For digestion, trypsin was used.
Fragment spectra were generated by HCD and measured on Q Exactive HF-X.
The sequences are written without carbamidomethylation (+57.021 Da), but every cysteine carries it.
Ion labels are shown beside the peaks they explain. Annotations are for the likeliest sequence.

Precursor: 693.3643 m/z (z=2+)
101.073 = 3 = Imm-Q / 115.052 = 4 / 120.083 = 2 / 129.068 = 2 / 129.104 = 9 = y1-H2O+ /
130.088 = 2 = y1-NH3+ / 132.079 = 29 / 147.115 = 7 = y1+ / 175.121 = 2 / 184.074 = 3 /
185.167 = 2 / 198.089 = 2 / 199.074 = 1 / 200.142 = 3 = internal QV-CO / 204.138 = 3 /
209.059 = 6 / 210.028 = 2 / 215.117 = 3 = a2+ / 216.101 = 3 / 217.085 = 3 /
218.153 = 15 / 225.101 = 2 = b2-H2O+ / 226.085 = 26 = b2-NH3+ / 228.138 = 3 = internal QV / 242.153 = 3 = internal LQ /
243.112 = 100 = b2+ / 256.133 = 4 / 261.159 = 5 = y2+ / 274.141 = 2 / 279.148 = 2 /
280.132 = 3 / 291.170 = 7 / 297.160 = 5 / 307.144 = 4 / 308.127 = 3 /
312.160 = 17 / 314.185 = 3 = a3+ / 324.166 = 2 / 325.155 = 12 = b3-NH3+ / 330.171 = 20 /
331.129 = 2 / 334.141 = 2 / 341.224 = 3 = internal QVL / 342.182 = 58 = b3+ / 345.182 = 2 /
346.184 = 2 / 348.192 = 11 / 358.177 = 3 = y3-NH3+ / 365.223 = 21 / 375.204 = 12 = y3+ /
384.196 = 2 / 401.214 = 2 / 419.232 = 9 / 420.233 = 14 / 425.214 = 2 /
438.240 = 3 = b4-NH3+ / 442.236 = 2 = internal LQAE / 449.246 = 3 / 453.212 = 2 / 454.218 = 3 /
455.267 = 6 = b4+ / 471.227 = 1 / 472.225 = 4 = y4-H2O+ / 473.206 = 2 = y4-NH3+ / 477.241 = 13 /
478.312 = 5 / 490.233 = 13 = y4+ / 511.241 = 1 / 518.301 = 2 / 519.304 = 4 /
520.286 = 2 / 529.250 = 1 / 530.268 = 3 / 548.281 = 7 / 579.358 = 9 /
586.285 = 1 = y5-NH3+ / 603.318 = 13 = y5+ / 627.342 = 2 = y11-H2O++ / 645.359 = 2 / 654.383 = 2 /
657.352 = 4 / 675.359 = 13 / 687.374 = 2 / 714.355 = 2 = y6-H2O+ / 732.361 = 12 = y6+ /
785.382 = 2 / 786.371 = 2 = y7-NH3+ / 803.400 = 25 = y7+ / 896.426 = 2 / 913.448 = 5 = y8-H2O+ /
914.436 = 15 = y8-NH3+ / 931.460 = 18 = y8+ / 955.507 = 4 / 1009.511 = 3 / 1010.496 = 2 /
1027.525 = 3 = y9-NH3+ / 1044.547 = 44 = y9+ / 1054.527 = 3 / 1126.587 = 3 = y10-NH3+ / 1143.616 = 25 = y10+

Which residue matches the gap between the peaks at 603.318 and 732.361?
The residue matching the gap of 129.043 is glutamate (E), residue mass 129.043.

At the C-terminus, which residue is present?
Lysine, K.

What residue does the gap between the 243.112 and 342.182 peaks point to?
The difference is 99.070, which corresponds to valine (V), residue mass 99.068.

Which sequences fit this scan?
NQVLQAELDNNK
Confidence: 99%
Runners-up: none

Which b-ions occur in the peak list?
b2, b3 and b4.

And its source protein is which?
Penicillin-binding protein (CNY62_03345, A0A1D2LJQ6, Brochothrix thermosphacta), residues 245 to 256 (shared; other genes: 1).